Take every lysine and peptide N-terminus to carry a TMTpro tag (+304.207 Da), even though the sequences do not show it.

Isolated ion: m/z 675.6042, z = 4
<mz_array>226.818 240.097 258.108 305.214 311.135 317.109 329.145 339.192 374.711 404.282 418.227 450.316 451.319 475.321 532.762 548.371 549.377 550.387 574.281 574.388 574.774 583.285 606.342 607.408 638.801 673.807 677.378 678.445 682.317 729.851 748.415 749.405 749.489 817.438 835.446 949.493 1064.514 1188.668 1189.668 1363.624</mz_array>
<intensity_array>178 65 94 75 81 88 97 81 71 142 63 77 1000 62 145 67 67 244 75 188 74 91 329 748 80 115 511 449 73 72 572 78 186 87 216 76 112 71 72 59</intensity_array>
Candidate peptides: {"VSDAASNDTESLAGAEQAAGVK": "confident"}
Modified residues: only the fixed ones
Elemental formula: C100[13C]14H189N27[15N]4O43
Theoretical neutral mass: 2698.3907 Da
Share of listed intensity explained: 74%
Bonds covered: 12 of 21
Neutral mass: 2698.388 Da
Fragment matches: 240.097 -> internal-EQ-H2O | 258.108 -> internal-EQ | 305.214 -> tag ion | 311.135 -> internal-AEQ-H2O | 317.109 -> internal-SND | 329.145 -> internal-AEQ | 404.282 -> b1 | 451.319 -> y1 | 550.387 -> y2 | 606.342 -> b3 | 607.408 -> y3 | 677.378 -> b4 | 678.445 -> y4 | 748.415 -> b5 | 749.489 -> y5 | 817.438 -> b6-H2O | 835.446 -> b6 | 949.493 -> b7 | 1064.514 -> b8 | 1363.624 -> b11-H2O

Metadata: Digestion was done with trypsin. Instrument used: Orbitrap Fusion Lumos.